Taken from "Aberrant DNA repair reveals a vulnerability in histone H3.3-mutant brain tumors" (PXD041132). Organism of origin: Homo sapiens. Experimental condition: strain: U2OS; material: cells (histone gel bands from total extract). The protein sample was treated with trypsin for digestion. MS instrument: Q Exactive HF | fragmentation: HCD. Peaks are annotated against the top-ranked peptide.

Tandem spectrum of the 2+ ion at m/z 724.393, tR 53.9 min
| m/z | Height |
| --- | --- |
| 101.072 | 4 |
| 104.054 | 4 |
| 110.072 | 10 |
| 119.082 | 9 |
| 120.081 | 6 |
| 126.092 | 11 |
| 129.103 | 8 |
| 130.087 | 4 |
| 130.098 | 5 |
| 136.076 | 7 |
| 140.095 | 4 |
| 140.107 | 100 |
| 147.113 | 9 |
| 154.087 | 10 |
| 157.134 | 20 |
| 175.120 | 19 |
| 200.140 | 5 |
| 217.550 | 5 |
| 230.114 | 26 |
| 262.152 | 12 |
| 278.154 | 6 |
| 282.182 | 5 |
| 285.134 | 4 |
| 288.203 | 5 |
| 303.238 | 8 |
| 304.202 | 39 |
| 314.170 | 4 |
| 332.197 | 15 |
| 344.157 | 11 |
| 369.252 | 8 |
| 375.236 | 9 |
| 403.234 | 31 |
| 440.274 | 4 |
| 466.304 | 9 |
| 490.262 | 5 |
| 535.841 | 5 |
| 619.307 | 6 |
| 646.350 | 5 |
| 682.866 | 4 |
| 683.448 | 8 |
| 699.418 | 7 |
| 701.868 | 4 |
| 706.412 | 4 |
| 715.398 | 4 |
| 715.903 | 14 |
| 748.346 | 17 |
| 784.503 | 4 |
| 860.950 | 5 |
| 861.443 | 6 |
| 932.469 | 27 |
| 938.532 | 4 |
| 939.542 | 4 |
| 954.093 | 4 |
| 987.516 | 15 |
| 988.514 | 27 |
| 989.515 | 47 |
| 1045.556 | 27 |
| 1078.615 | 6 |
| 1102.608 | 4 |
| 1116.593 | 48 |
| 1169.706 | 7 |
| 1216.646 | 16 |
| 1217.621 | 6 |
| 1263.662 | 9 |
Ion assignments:
175.120	y1 +R
262.152	y2 +S
375.236	y3 +I
490.262	y4 +D
619.307	y5 +E
748.346	y6 +E
932.469	y7 +K[+56.0262]
1045.556	y8 +L
1116.593	y9 +A
1263.662	y10 +F
332.197	b2 +K[+56.0262]F
403.234	b3 +A
157.134	a1
304.202	a2
715.398	parent-H2O++
369.252	internal ALK[+56.0262]
120.081	immonium F
Candidate: K[+56.0262]FALK[+56.0262]EEDISR
Conf.: 90%
Formula: C65H106N16O21
Theoretical neutral mass: 1446.7718 Da
Matched intensity: 38%
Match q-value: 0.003
From protein: Mitochondrial fission regulator 1-like (MTFR1L, Q9H019)
Position in protein: 279-289
Precursor neutral mass: 1446.771 Da
Residues the ladder does not order: none